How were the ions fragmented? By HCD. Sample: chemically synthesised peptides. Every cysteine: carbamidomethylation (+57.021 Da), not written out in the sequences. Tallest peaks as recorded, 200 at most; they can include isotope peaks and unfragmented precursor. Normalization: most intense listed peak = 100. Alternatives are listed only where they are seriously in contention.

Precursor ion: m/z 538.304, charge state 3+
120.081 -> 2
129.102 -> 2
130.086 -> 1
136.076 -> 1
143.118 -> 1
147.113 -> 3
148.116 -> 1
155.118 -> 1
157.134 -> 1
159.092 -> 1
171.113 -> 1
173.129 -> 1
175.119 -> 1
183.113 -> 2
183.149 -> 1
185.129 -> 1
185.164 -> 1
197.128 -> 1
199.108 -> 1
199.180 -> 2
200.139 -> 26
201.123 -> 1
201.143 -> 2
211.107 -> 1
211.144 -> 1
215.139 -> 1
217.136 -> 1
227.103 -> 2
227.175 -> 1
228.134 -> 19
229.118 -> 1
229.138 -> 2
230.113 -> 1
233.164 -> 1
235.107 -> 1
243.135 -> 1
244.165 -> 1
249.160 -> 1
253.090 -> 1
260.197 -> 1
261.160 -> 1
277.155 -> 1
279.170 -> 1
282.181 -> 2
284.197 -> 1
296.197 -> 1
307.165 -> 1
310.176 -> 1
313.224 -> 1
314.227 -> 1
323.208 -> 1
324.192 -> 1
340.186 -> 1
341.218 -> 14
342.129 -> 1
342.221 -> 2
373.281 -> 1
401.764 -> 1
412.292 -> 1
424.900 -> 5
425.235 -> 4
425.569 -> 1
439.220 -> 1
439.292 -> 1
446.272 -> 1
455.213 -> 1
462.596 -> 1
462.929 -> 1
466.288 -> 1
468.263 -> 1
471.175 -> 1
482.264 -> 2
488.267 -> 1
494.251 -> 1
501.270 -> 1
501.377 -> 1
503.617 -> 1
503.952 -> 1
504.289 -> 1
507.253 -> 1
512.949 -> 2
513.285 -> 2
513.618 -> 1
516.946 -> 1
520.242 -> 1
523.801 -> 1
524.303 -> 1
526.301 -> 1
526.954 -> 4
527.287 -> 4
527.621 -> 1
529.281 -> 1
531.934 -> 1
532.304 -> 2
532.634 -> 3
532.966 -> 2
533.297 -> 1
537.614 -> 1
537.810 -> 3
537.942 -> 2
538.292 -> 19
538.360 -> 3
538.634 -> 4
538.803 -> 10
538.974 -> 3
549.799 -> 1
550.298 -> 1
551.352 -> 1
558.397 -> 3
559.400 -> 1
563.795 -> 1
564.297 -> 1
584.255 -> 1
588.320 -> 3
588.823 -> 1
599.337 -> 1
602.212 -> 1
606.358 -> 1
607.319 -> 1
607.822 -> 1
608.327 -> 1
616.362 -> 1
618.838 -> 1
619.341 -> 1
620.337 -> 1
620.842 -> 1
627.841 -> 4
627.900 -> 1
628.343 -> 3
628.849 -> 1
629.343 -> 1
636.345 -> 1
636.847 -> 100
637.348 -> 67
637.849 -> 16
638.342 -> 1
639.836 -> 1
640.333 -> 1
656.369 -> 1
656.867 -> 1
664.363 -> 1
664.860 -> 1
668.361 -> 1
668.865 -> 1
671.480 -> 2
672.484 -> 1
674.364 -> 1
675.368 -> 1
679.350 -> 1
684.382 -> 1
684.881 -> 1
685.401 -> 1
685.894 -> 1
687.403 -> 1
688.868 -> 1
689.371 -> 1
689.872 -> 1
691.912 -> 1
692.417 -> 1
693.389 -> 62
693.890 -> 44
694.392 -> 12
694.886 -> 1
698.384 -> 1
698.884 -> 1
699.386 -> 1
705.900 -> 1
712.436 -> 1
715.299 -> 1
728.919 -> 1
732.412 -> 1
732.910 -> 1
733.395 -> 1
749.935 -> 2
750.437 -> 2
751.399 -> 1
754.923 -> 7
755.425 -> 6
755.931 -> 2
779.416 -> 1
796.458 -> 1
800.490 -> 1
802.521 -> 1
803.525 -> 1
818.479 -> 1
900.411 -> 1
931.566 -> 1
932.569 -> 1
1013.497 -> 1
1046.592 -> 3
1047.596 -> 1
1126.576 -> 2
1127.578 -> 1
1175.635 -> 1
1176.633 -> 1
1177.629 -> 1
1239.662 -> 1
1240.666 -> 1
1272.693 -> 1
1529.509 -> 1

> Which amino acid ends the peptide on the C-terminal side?
Lysine (K).

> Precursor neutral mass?
Taking the proton mass 1.00728 off the m/z and then multiplying by 3 gives 1611.890 Da.

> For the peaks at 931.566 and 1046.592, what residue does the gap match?
The gap is 115.026, which matches aspartate (D), residue mass 115.027.

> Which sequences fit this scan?
NLLPEDEMIGKIIK (0.99)

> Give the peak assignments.
636.847 y11++, 637.348 y11++ isotope, 693.389 y12++, 693.890 y12++ isotope, 200.139 a2, 228.134 b2, 637.849 y11++ 2nd isotope, 341.218 b3, 694.392 y12++ 2nd isotope, 424.900 y11+++, 425.235 y11+++ isotope, 627.841 y11-H2O++, 532.634 precursor-NH3+++, 558.397 y5, 628.343 y11-H2O++ isotope, 1046.592 y9, 147.113 y1, 588.320 y10++, 129.102 y1-H2O, 671.480 y6, 532.966 precursor-NH3+++ isotope, 201.143 a2 isotope, 749.935 y13++, 750.437 y13++ isotope, 532.304 precursor-H2O+++, 199.180 int(LL-CO), 227.103 int(PE), 229.138 b2 isotope, 342.221 b3 isotope, 802.521 y7, 313.224 a3, 462.596 y12+++, 684.382 y12-H2O++, 1175.635 y10, 227.175 int(LL), 1047.596 y9 isotope, 260.197 y2, 342.129 int(PED), 324.192 b3-NH3, 323.208 b3-H2O, 462.929 y12+++ isotope, 715.299 int(PEDEMI), 684.881 y12-H2O++ isotope, 471.175 int(PEDE), 602.212 int(PEDEM), 211.144 int(LP), 559.400 y5 isotope, 199.108 int(PE-CO), 588.823 y10++ isotope, 373.281 y3, 1176.633 y10 isotope, 931.566 y8, 628.849 y11-H2O++ 2nd isotope, 425.569 y11+++ 2nd isotope, 183.149 int(LP-CO), 672.484 y6 isotope, 523.801 y9++, 130.086 y1-NH3, 932.569 y8 isotope, 1272.693 y11, 466.288 y8++, 401.764 y7++, 533.297 precursor-NH3+++ 2nd isotope, 211.107 b2-NH3, 143.118 int(IG-CO), 171.113 int(IG), 524.303 y9++ isotope, 340.186 int(LPE), 455.213 int(LPED), 314.227 a3 isotope, 501.377 y4, 412.292 int(IGKI), 803.525 y7 isotope, 148.116 y1 isotope, 1177.629 y10 2nd isotope